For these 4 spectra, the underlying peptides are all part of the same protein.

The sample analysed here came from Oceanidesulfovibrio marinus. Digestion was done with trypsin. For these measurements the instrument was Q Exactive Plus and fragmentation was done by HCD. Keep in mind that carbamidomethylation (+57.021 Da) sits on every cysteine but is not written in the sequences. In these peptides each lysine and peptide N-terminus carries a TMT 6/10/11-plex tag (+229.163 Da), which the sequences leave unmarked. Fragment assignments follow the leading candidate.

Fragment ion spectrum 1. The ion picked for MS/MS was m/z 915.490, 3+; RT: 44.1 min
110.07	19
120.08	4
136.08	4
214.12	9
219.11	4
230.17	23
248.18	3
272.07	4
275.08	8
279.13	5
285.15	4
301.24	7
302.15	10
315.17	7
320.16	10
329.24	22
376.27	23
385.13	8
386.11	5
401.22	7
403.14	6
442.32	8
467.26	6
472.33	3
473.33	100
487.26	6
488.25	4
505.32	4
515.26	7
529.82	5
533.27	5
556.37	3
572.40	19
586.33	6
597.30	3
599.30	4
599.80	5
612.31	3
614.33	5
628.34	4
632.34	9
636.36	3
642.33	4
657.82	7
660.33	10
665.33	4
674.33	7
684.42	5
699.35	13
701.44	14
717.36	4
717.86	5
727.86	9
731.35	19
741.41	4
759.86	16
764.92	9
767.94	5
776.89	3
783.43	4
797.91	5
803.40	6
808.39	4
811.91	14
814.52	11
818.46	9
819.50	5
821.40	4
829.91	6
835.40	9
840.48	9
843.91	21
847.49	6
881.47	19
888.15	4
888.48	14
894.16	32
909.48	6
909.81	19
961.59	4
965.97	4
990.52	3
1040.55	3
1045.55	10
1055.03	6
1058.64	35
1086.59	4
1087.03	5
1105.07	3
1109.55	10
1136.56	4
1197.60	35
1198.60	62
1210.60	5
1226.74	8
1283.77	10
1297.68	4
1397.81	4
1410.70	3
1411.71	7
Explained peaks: y2+ = 473.33 | y7+ = 1058.64 | prec-CH4SO+++ = 894.16 | y1+ = 376.27 | tag ion = 230.17 | b1+ = 329.24 | b13++ = 843.91 | y3+ = 572.40 | b10++ = 731.35 | prec-NH3+++ = 909.81 | imm. H = 110.07 | b11++ = 759.86 | y4+ = 701.44 | y5+ = 814.52 | b7+ = 1109.55 | b7-CH4SO+ = 1045.55 | y13++ = 818.46 | b13-NH3++ = 835.40 | y9+ = 1226.74 | b2+ = 442.32 | a1+ = 301.24 | b9++ = 674.33 | int(PFLE) = 487.26 | b5+ = 847.49 | prec-H2O+++ = 909.48 | int(PFLEV) = 586.33 | b8+ = 1210.60 | y12++ = 767.94 | y7++ = 529.82 | b4+ = 684.42 | b17++ = 1087.03 | a5+ = 819.50 | b12++ = 808.39 | imm. Y = 136.08 | b18++ = 1136.56 | y6+ = 961.59 | b15++ = 965.97 | b9-H2O++ = 665.33 | imm. F = 120.08 | b3+ = 556.37
Match: VINQYM(+15.99)DTHNGPAPFLEVPK (confident)

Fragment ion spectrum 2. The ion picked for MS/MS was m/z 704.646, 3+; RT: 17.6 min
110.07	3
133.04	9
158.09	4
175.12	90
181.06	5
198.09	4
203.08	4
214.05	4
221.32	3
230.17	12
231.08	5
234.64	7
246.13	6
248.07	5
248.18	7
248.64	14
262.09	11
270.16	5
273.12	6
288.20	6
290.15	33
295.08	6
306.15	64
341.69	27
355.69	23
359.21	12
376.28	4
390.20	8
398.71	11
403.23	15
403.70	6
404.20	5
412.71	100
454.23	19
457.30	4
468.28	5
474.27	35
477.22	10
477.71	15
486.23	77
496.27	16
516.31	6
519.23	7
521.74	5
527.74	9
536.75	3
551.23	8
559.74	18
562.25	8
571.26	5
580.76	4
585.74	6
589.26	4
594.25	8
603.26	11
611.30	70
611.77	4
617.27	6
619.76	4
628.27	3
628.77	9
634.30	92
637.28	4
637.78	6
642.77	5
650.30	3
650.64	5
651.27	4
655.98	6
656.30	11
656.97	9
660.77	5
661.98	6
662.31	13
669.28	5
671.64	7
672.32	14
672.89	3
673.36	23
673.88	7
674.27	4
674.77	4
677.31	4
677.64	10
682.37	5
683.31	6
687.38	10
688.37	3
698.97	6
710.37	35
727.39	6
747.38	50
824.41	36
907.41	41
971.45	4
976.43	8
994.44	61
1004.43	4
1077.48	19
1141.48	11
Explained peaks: b5++ = 412.71 | y5+ = 634.30 | y1+ = 175.12 | b6++ = 486.23 | b3+ = 611.30 | b3++ = 306.15 | y8+ = 994.44 | y6+ = 747.38 | y7+ = 907.41 | b5+ = 824.41 | b4+ = 710.37 | y4+ = 474.27 | y2+ = 290.15 | b4++ = 355.69 | y9-CH4SO+ = 1077.48 | b7++ = 559.74 | b2+ = 496.27 | y3+ = 403.23 | b6-NH3++ = 477.71 | b2++ = 248.64 | b1+ = 359.21 | tag ion = 230.17 | int(NM(+15.99)) = 262.09 | b8++ = 603.26 | y9+ = 1141.48 | b6-H2O++ = 477.22 | imm. C(cam) = 133.04 | b7-NH3++ = 551.23 | b8-H2O++ = 594.25 | y8-H2O+ = 976.43 | prec-NH3+++ = 698.97 | y2-NH3+ = 273.12 | prec-CH4SO+++ = 683.31 | y5-NH3+ = 617.27 | int(M(+15.99)M(+15.99)) = 295.08 | b5-H2O++ = 403.70 | b5-NH3++ = 404.20 | a4+ = 682.37 | a2+ = 468.28 | int(SC) = 248.07 | y1-NH3+ = 158.09 | b6+ = 971.45 | b9-H2O++ iso1 = 674.77 | b9-H2O++ = 674.27 | imm. H = 110.07
Match: EHDVNM(+15.99)M(+15.99)SCICAIDR (confident)

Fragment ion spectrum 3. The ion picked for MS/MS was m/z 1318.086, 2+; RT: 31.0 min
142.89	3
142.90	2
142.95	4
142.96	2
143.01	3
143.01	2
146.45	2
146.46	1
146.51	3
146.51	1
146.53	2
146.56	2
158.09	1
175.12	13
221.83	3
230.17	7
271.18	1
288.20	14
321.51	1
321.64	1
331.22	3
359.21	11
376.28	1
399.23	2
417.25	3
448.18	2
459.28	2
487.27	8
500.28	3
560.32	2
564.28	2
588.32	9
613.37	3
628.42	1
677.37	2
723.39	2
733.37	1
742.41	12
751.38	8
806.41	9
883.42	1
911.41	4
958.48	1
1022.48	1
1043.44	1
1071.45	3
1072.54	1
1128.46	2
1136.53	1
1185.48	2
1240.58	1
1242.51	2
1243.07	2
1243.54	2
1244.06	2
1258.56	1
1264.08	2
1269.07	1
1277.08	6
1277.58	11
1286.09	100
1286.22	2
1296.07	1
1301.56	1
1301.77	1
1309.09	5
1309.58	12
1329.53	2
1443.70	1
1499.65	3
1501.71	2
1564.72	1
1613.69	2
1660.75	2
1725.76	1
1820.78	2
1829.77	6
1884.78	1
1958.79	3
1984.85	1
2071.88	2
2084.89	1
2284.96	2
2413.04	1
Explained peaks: prec-CH4SO++ = 1286.09 | y2+ = 288.20 | y1+ = 175.12 | prec-NH3++ = 1309.58 | y6-CH4SO+ = 742.41 | b1+ = 359.21 | y6+ = 806.41 | b3+ = 588.32 | b4+ = 751.38 | b2+ = 487.27 | tag ion = 230.17 | b15+ = 1829.77 | prec-H2O++ = 1309.09 | b5+ = 911.41 | b6+ = 1071.45 | a1+ = 331.22 | y5-CH4SO+ = 613.37 | y4-CH4SO+ = 500.28 | y3+ = 417.25 | b12+ = 1499.65 | b16+ = 1958.79 | b13+ = 1613.69 | b10+ = 1329.53 | y5+ = 677.37 | y4+ = 564.28 | a3+ = 560.32 | b8+ = 1185.48 | b9+ = 1242.51 | a4+ = 723.39 | b17+ = 2071.88 | b7+ = 1128.46 | a2+ = 459.28 | y17-CH4SO+ = 1820.78 | y3-H2O+ = 399.23 | y16-CH4SO+ = 1660.75 | a6+ = 1043.44 | y1-NH3+ = 158.09 | y15+ = 1564.72 | y19-CH4SO+ = 2084.89 | b4-H2O+ = 733.37 | y9+ = 1136.53 | y17+ = 1884.78 | a5+ = 883.42 | y14-CH4SO+ = 1443.70 | y2-NH3+ = 271.18 | y8+ = 1022.48 | y8-CH4SO+ = 958.48
Match: EQTYCCGGGSGLNTDEIM(+15.99)EIR (confident)

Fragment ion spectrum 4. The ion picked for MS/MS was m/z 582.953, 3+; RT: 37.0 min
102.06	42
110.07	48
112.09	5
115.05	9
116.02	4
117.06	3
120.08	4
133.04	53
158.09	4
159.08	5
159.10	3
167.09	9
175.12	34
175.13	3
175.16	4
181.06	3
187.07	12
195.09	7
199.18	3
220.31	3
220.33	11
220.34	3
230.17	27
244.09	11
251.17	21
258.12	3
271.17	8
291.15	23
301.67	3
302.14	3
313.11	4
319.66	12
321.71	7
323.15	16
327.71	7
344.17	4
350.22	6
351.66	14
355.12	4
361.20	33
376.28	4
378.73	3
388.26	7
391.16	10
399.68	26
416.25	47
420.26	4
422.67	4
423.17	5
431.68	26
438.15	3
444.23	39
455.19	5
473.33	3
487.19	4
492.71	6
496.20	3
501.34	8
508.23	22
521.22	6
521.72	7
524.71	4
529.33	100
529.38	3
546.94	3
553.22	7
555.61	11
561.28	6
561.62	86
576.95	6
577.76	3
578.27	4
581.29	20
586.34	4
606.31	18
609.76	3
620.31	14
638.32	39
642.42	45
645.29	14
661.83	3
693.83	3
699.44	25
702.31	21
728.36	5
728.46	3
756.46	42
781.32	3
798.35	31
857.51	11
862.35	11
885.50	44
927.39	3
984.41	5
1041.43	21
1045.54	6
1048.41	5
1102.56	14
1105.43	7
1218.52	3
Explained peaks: b2+ = 529.33 | prec-CH4SO+++ = 561.62 | imm. C(cam) = 133.04 | imm. H = 110.07 | b1+ = 416.25 | b3+ = 642.42 | b6+ = 885.50 | b5+ = 756.46 | imm. E = 102.06 | y3-CH4SO+ = 444.23 | y5-CH4SO+ = 638.32 | y1+ = 175.12 | y2+ = 361.20 | y6-CH4SO+ = 798.35 | tag ion = 230.17 | y6-CH4SO++ = 399.68 | y6++ = 431.68 | b4+ = 699.44 | y4-CH4SO++ = 291.15 | y3+ = 508.23 | y5+ = 702.31 | y9-CH4SO+ = 1041.43 | y4-CH4SO+ = 581.29 | y4++ = 323.15 | b8+ = 1102.56 | b9++ = 620.31 | y5++ = 351.66 | y4+ = 645.29 | int(GE) = 187.07 | y5-CH4SO++ = 319.66 | y6+ = 862.35 | int(GGE) = 244.09 | a6+ = 857.51 | int(GH-CO) = 167.09 | int(GG) = 115.05 | a2+ = 501.34 | a1+ = 388.26 | y9+ = 1105.43 | y9++ = 553.22 | int(GH) = 195.09 | y9-CH4SO++ iso1 = 521.72 | prec-H2O+++ = 576.95 | y9-CH4SO++ = 521.22 | y8-CH4SO++ = 492.71 | b7+ = 1045.54 | y8-CH4SO+ = 984.41 | imm. R-NH3 = 112.09 | int(GE-CO) = 159.08 | y8+ = 1048.41 | y2-NH3+ = 344.17 | y8++ = 524.71 | y7-H2O++ = 487.19 | int(CGH) = 355.12 | y1-NH3+ = 158.09 | y7++ = 496.20 | y10-CH4SO++ = 577.76 | y10+ = 1218.52 | a5+ = 728.46 | y10++ = 609.76 | b10++ = 693.83 | y7-CH4SO+ = 927.39
Match: WILGGECGHM(+15.99)WR (confident)

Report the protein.
(Fe-S)-binding protein (DQK91_17340, A0A6P1ZEM3).

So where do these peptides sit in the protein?
WILGGECGHMWR (320-331), VINQYMDTHNGPAPFLEVPK (332-351), EQTYCCGGGSGLNTDEIMEIR (434-454), EHDVNMMSCICAIDR (471-485).

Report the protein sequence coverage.
68 of 535 amino acid residues (13%).